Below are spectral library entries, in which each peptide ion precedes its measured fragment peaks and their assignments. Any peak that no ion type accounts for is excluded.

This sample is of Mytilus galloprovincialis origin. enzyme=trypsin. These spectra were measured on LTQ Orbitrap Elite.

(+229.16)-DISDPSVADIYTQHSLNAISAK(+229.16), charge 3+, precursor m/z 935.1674
110.07	260	Imm-H
136.08	84	Imm-Y
225.10	52	int HS
228.13	39	int LN
230.17	164	tag ion
286.14	35	int VAD
345.20	116	b1
376.28	77	y1
386.20	34	int SLNA
430.29	42	a2
447.31	92	y2
458.28	49	b2
470.22	131	int PSVAD
534.34	358	y3
545.31	61	b3
647.43	177	y4
660.34	932	b4
718.47	155	y5
816.43	43	a6
826.41	261	b6-H2O
832.51	329	y6
844.42	358	b6
943.49	170	b7
945.59	202	y7
1014.53	146	b8
1032.62	412	y8
1129.56	999	b9
1169.68	122	y9
1242.64	361	b10
1377.71	64	a11
1405.69	90	b11
Confidence: secure, 99%

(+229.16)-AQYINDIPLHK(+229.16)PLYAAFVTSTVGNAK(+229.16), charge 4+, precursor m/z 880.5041
110.07	169	Imm-H
120.08	132	Imm-F
136.08	108	Imm-Y
173.13	38	int VT-CO
201.12	61	int VT
211.14	36	int IP
230.17	493	tag ion
301.21	48	b1
376.28	151	y1
447.31	91	y2
561.36	128	y3
592.33	230	b3
601.35	61	y4-NH3
618.38	625	y4
705.41	101	b4
705.46	74	int PLHK(+229.16)
717.45	215	y5
818.49	82	y6
905.53	79	y7
934.48	999	b6
1006.57	193	y8
1047.57	378	b7
1257.70	71	b9
Confidence: secure, 99%

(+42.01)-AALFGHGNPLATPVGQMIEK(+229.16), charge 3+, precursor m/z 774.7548
110.07	138	Imm-H
120.08	83	Imm-F
169.13	260	int PV-CO
186.09	56	int GQ
197.13	87	int PV
230.17	202	tag ion
270.18	50	a3
298.18	115	b3
309.13	52	int HGN
376.28	224	y1
505.32	455	y2
618.40	330	y3
639.32	96	b6
696.35	150	b7
749.44	201	y4
782.40	199	a8
810.39	999	b8
934.52	283	y6
1091.56	88	b11
1130.64	137	y8
1231.68	118	y9
Confidence: secure, 99%

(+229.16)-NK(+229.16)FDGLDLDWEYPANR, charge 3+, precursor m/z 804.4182
120.08	68	Imm-F
136.08	172	Imm-Y
175.12	276	y1
230.17	592	tag ion
272.13	119	y2-NH3
283.14	77	int PAN
289.16	66	y2
316.22	65	a1
344.21	70	b1
440.22	323	y4-NH3
457.25	582	y4
603.29	115	y5-NH3
620.31	436	y5
624.85	67	b7^2
738.91	174	b9^2
749.36	310	y6
935.43	999	y7
963.56	83	b4
1050.46	270	y8
1163.55	453	y9
1248.69	101	b7
1278.57	174	y10
1448.68	529	y12
1563.71	58	y13
Confidence: secure, 99%

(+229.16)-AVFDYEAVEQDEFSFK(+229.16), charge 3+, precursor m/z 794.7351
102.05	307	Imm-E
136.08	154	Imm-Y
376.28	275	y1
523.34	214	y2
610.38	350	y3
662.37	999	b4
757.45	234	y4
825.43	734	b5
954.47	579	b6
1025.50	275	b7
Confidence: secure, 99%